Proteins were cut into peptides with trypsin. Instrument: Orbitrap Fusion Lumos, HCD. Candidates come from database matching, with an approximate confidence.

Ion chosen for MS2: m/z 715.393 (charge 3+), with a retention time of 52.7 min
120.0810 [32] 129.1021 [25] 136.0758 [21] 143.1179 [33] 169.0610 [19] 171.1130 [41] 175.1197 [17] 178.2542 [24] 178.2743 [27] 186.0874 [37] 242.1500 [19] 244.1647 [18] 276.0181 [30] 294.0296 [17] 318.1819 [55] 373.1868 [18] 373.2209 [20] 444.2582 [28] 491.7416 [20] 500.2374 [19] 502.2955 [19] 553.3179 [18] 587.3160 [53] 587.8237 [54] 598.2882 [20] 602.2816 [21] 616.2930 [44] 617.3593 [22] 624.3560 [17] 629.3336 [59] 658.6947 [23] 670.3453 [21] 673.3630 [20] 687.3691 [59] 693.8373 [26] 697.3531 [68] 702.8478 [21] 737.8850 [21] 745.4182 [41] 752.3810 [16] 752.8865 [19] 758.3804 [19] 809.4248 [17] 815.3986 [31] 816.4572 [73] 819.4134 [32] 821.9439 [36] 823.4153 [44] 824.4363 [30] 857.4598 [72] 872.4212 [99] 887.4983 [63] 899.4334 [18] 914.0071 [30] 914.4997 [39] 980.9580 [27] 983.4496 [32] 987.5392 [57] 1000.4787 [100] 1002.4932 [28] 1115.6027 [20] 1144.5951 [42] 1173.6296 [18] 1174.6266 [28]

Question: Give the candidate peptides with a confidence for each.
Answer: {"AVFLAAQKEADLAAQAEAAKK": "99%"}

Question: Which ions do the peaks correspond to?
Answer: 120.0810 immonium F | 129.1021 y1-H2O | 143.1179 a2 | 171.1130 b2 | 318.1819 b3 | 373.2209 y7++ | 444.2582 y9++ | 502.2955 b5 | 617.3593 y6 | 629.3336 b12++ | 658.6947 y19+++ | 745.4182 y7 | 816.4572 y8 | 821.9439 y16++ | 857.4598 y17++ | 887.4983 y9 | 914.0071 y18++ | 987.5392 y19++ | 1115.6027 y11 | 1144.5951 b11
Likely also present: AGIPKEEVKEVYMGNVIQGGEGQAPTR, charge 4, m/z 715.12; its peaks: 175.1197 y1 | 242.1500 b3 | 758.3804 y7 | 815.3986 y8 | 872.4212 y9 | 1000.4787 y10